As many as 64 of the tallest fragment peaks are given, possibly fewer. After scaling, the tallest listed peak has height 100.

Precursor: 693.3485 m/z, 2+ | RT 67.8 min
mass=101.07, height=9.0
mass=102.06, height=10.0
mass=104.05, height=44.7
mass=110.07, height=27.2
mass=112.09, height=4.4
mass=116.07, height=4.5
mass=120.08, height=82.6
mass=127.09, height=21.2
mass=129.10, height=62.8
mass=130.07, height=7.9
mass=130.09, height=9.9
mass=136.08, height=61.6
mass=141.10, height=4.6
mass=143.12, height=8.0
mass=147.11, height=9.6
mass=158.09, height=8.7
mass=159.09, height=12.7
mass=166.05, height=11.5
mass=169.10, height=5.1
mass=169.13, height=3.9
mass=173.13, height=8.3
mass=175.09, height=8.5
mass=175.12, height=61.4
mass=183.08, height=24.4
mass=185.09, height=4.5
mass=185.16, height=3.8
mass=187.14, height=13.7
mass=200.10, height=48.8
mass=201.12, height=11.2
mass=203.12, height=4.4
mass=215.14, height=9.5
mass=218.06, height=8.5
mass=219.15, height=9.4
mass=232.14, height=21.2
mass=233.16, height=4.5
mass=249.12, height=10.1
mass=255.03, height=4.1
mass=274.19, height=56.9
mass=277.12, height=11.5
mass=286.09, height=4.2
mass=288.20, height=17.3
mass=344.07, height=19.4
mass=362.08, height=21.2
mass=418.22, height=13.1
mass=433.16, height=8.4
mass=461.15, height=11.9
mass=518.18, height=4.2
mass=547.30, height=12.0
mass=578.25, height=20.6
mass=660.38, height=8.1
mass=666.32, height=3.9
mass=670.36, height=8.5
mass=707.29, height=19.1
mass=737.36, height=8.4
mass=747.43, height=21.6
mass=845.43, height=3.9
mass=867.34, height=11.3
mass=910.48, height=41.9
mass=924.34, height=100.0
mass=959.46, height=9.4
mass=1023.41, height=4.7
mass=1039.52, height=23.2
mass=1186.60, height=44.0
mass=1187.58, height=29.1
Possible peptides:
1. AQFEYSIC[Carbamidomethyl]LVR [99%]
Modified residues: carbamidomethylation on C8; Formula: C62H96N16O18S; Monoisotopic mass: 1384.6809 Da; Error: +1.1 ppm; Share of listed intensity explained: 46%; Cleavages seen: 8 of 10; Protein's organism: Dreissena polymorpha; Observed mass: 1384.682 Da; Residues whose order the peaks leave open: A1-Q2, C8-L9
Peak identities: Imm-Q at 101.07; Imm-E at 102.06; Imm-R-NH3 at 112.09; Imm-F at 120.08; Imm-Y at 136.08; y1-NH3 at 158.09; int. SI-CO at 173.13; y1 at 175.12; b2-NH3 at 183.08; b2 at 200.10; int. SI at 201.12; int. FE-CO at 249.12; y2 at 274.19; int. FE at 277.12; y4 at 547.30; y5 at 660.38; y6 at 747.43; y7 at 910.48; y8 at 1039.52; y9 at 1186.60

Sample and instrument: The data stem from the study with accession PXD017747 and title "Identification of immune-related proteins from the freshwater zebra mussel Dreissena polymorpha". Organism: Dreissena polymorpha. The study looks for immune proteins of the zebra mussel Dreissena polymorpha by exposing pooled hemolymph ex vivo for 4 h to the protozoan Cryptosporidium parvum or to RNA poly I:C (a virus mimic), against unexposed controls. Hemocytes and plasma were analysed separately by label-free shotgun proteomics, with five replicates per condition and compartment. The protein sample was treated with trypsin for digestion. The spectra were recorded on Q Exactive HF.